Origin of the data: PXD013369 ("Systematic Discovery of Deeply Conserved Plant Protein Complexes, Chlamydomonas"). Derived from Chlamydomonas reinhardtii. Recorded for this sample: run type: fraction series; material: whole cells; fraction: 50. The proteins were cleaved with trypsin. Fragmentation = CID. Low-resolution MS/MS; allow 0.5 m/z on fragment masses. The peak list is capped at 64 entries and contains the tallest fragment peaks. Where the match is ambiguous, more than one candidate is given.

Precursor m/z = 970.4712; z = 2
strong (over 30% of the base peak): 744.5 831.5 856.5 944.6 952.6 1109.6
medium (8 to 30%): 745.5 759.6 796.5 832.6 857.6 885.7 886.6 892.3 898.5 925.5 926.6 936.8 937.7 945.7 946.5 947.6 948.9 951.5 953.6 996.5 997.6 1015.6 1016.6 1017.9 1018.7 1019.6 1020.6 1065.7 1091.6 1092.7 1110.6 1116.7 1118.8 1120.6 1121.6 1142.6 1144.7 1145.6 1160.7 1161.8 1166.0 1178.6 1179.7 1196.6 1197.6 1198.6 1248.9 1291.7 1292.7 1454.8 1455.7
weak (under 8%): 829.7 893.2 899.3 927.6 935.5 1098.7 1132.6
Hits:
1. EGDLAYFEALSPEELTR 0.90
Modifications: none | Chemical formula: C86H130N20O31 | Calculated monoisotopic mass: 1938.9211 Da | Precursor error: +3.5 ppm | Explained intensity: 57% | From protein: Uncharacterized protein (CHLRE_02g117550v5, A8JGU6) | Location: 10-26 | Order not shown by the fragments: E1-A5, P12-R17
Fragment assignments: 744.5 [y6]; 831.5 [y7]; 944.6 [y8]; 1015.6 [y9]; 1144.7 [y10]; 1291.7 [y11]; 1454.8 [y12]; 796.5 [b7]; 925.5 [b8]; 996.5 [b9]; 1109.6 [b10]; 1196.6 [b11]; 1091.6 [b10-H2O]; 1178.6 [b11-H2O]; 745.5 [y6 isotope]; 832.6 [y7 isotope]; 945.7 [y8 isotope]; 997.6 [b9 isotope]; 1016.6 [y9 isotope]; 1092.7 [b10-H2O isotope]; 1110.6 [b10 isotope]; 1145.6 [y10 isotope]; 1179.7 [b11-H2O isotope]; 1197.6 [b11 isotope]; 1292.7 [y11 isotope]; 1455.7 [y12 isotope]